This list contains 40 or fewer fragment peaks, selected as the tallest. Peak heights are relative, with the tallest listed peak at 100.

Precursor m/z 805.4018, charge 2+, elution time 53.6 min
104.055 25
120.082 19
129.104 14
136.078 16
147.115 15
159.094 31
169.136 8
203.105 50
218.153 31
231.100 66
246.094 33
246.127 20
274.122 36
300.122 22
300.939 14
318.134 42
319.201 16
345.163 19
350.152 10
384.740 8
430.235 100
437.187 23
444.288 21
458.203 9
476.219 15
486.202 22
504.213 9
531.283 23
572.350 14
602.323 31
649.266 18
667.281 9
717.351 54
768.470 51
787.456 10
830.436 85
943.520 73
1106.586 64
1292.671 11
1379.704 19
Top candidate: TESWYILDATPDAK 99%
Formula: C73H108N16O25 | Monoisotopic mass: 1608.7672 Da | Error: +13.6 ppm | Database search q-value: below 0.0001 | From protein: Mannose-6-phosphate isomerase (KII88_09035, A0AB35G1C0) | Protein's organism: Leuconostoc gelidum | Neutral mass: 1608.789 Da | Residues whose order the peaks leave open: T1-E2, P11-D12
Fragment ions: 129.104 is y1-H2O; 136.078 is imm. Y; 147.115 is y1; 159.094 is imm. W; 203.105 is a2; 218.153 is y2; 231.100 is b2; 246.127 is int SW-CO; 274.122 is int SW; 300.122 is b3-H2O; 318.134 is b3; 350.152 is int WY; 430.235 is y4; 437.187 is int SWY; 476.219 is a4; 486.202 is b4-H2O; 504.213 is b4; 531.283 is y5; 602.323 is y6; 649.266 is b5-H2O; 667.281 is b5; 717.351 is y7; 830.436 is y8; 943.520 is y9; 1106.586 is y10; 1292.671 is y11; 1379.704 is y12

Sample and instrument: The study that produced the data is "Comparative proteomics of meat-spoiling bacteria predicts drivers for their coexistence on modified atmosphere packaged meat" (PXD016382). Sample details: material: bacterial cells; medium: meat simulation medium; time: exponential growth phase. The digestion used trypsin. Peptides were fragmented with HCD and the spectra were recorded on Q Exactive HF-X.